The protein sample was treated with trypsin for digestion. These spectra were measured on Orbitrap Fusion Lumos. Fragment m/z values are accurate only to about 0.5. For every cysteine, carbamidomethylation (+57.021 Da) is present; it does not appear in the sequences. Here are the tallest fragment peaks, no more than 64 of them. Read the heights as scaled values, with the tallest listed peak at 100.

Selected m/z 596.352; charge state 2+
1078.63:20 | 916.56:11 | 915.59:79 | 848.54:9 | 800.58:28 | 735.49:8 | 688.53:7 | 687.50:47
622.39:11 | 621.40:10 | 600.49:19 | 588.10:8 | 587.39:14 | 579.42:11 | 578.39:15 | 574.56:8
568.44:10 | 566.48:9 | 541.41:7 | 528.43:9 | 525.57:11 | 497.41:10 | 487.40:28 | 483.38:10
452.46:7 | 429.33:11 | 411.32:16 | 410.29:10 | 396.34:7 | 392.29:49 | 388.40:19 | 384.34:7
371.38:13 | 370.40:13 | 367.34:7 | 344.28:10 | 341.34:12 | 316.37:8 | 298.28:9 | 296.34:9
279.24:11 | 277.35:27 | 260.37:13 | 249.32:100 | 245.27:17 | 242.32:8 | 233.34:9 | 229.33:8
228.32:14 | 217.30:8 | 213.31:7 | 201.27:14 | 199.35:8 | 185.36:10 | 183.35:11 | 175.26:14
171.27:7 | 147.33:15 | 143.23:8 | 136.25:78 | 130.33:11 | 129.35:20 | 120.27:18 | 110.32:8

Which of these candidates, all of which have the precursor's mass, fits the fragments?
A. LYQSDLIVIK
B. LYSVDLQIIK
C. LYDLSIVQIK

Option C, LYDLSIVQIK. Looking at matched b and y ions, we get 5 for A, 6 for B and 12 for C.

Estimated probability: 0.99
Fragment annotation:
147.33	y1
260.37	y2
388.40	y3
487.40	y4
600.49	y5
687.50	y6
344.28	y6^2
800.58	y7
915.59	y8
1078.63	y9
277.35	b2
392.29	b3
242.32	y2-H2O
370.40	y3-H2O
249.32	a2
587.39	p-H2O^2
136.25	imm. Y
688.53	y6 iso1
916.56	y8 iso1